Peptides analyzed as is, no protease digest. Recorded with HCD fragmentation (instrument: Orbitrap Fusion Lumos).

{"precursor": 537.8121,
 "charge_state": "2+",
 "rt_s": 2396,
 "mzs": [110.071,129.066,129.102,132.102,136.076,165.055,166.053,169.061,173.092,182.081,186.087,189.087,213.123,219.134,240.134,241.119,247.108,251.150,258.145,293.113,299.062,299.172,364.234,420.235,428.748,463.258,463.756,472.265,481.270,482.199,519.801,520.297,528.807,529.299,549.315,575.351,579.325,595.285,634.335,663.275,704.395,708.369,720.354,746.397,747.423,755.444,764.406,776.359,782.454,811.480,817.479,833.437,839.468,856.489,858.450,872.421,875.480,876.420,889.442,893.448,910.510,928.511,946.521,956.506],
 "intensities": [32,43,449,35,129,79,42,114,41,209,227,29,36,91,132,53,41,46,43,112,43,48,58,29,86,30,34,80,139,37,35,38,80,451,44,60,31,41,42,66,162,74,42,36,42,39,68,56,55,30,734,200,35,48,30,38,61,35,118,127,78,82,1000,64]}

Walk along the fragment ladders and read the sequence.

Precursor m/z 537.8121, charge 2+, neutral mass 1073.610 Da.

Reading the y ions from the C-terminus, with water plus a proton (19.018) as the start:
y1 132.102: +113.084 = L/I
y2 219.134: +87.032 = S
y ion 575.351: +356.217 = a gap that this step does not resolve
y ion 704.395: +129.044 = E
y ion 817.479: +113.084 = L/I
y ion 946.521: +129.042 = E
Remaining mass between the last y ion and MH+: 128.10 = K

Starting from a proton (1.007), the b series reads from the N-terminus:
b2 258.145: +257.138 = perhaps E + K, or R + T (order unknown)
b ion 755.444: +497.299 = a gap that this step does not resolve
b ion 856.489: +101.045 = T
Mass difference, last b ion to MH+ minus H2O: 200.12 = perhaps L/I + S, or T + V (order unknown)

b 755.444 plus y 575.351 differs from the neutral mass plus two protons by 255.17 = perhaps R + V (order unknown)

That gives KELE{255.17}TSL; these steps do not settle the rest. Each L may be isoleucine.

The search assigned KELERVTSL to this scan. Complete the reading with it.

255.17: RV, 255.170 by calculation
Whole peptide: calculated 1073.608 Da, measured 1073.610.

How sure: almost certain
Explained peaks: y(1)+ = 132.102 | int TS = 189.087 | y(2)+ = 219.134 | b(2)-H2O+ = 240.134 | b(2)-NH3+ = 241.119 | b(2)+ = 258.145 | b(7)-NH3++ = 420.235 | b(7)++ = 428.748 | b(8)-H2O++ = 463.258 | b(8)-NH3++ = 463.756 | b(8)++ = 472.265 | parent-H2O++ = 528.807 | parent-NH3++ = 529.299 | y(5)+ = 575.351 | y(6)+ = 704.395 | b(6)+ = 755.444 | y(7)+ = 817.479 | b(7)-NH3+ = 839.468 | b(7)+ = 856.489 | y(8)-H2O+ = 928.511 | y(8)+ = 946.521
Probable second peptide in the scan: AEQIRLAQM[Oxidation] [z=2] - y(1)+ = 166.053 | y(5)+ = 634.335 | y(6)+ = 747.423 | b(7)+ = 782.454 | y(7)+ = 875.480 | b(8)+ = 910.510